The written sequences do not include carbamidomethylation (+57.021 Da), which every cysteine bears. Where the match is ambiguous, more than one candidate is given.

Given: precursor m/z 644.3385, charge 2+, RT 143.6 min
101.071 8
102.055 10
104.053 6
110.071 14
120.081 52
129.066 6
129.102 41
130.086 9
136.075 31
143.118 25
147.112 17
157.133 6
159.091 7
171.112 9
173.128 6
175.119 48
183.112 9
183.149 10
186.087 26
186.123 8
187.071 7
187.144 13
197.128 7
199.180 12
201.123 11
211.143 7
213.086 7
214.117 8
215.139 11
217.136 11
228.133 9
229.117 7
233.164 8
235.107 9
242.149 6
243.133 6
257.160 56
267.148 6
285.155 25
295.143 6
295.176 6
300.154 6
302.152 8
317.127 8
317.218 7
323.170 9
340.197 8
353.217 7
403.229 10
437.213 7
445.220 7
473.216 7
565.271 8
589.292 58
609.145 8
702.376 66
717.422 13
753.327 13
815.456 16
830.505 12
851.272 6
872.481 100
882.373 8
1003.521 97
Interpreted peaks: a2 at 101.07, imm(E) at 102.06, imm(M) at 104.05, b2 at 129.07, internal GI-CO at 143.12, internal GI at 171.11, y1 at 175.12, b3 at 186.09, internal GE at 187.07, internal LD-CO at 201.12, internal GGV at 214.12, internal EL-CO at 215.14, internal LD at 229.12, internal EL at 243.13, a4 at 257.16, b4 at 285.16, internal LGE at 300.15, internal MGI at 302.15, y3 at 403.23, a6 at 445.22, b6 at 473.22, y5 at 589.29, y6 at 702.38, y7 at 815.46, y8 at 872.48, y9 at 1003.52
Call: AGGVMGILGELDR (very strong)
Modifications: none; Chemical formula: C54H94N16O18S; Error: -2.2 ppm; Matched intensity: 60%; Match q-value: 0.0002; Measured neutral mass: 1286.662 Da; Order not shown by the fragments: A1-G2, G9-E10, L11-D12

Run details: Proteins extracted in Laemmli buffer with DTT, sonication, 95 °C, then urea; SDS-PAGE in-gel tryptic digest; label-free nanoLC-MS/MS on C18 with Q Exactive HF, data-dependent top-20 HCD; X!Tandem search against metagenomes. Experimental condition: organism: microbial mat metagenome (Epsilon- and Gammaproteobacteria); material: filamentous microbial biofilm; setting: shallow-water marine gas vent, about 3 m depth; extract: total protein, Laemmli buffer and urea, in-gel trypsin digest; method: label-free nanoLC-MS/MS, C18, Q Exactive HF, data-dependent acquisition. Peptides were produced with trypsin as the protease.